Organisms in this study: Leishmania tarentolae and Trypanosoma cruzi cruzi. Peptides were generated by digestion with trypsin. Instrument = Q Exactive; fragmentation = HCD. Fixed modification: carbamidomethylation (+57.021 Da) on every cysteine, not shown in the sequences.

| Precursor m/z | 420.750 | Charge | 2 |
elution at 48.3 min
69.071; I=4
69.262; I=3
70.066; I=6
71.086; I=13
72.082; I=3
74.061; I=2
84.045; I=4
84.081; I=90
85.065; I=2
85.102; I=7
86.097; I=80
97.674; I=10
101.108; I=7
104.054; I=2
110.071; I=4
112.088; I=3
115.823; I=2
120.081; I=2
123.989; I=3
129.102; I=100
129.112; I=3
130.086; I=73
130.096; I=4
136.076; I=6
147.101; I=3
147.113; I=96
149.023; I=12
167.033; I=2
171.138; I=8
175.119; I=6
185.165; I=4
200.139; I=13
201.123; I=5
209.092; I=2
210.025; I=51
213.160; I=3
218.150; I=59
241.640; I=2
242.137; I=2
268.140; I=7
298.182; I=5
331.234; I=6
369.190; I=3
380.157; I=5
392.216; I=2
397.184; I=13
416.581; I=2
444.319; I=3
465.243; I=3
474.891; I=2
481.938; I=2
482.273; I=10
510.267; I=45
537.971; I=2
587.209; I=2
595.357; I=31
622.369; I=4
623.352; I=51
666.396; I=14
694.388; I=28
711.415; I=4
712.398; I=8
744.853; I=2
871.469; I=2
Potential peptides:
- (-17.03)-QRELIAK	secure
Share of listed intensity explained: 79%
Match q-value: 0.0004
Neutral mass: 839.485 Da
Order not shown by the fragments: Q1-R2
Peak assignments: {"a1+": 84.045, "K-NH3 immonium": 84.081, "L/I immonium": 86.097, "K immonium": 101.108, "R-NH3 immonium": 112.088, "y1-H2O+": 129.102, "R immonium": 129.112, "y1-NH3+": 130.086, "y1+": 147.113, "y2-H2O+": 200.139, "y2-NH3+": 201.123, "y2+": 218.150, "b2+": 268.140, "y3+": 331.234, "a3+": 369.190, "b3-NH3+": 380.157, "b3+": 397.184, "y4+": 444.319, "a4+": 482.273, "b4+": 510.267, "a5+": 595.357, "b5+": 623.352, "a6+": 666.396, "b6+": 694.388}